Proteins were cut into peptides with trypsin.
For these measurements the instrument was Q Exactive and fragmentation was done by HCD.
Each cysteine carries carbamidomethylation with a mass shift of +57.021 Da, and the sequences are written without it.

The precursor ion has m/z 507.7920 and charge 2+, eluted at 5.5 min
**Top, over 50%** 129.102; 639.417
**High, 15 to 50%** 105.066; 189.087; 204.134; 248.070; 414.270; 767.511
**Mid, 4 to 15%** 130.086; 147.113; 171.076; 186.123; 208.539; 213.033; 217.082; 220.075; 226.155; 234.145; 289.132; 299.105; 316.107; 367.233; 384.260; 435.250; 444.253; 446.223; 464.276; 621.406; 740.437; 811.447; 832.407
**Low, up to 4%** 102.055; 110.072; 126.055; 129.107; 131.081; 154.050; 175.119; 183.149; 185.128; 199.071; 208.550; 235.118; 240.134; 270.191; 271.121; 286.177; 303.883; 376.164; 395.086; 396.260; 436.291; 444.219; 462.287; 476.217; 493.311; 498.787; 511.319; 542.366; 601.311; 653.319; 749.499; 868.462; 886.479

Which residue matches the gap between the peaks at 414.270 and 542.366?
Between the peaks lies a gap of 128.096, matching lysine (K), for which the residue mass is 128.095.

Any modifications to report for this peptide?
The answer is no.

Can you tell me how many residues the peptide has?
9 residues.

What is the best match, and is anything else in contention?
SCKPKPIGK - 99%

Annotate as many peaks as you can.
y1 = 147.113, y2 = 204.134, y4 = 414.270, y5 = 542.366, y6 = 639.417, y7 = 767.511, y7++ = 384.260, y8++ = 464.276, b2 = 248.070, b3 = 376.164, b5 = 601.311, b7 = 811.447, b8 = 868.462, y1-H2O = 129.102, y1-NH3 = 130.086, y2-H2O = 186.123, y4-H2O = 396.260, a2 = 220.075, prec-H2O++ = 498.787, int KP = 226.155, int CK = 289.132, int PKPI = 436.291, int PKPIG = 493.311

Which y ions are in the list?
y1, y2, y4, y5, y6, y7 and y8.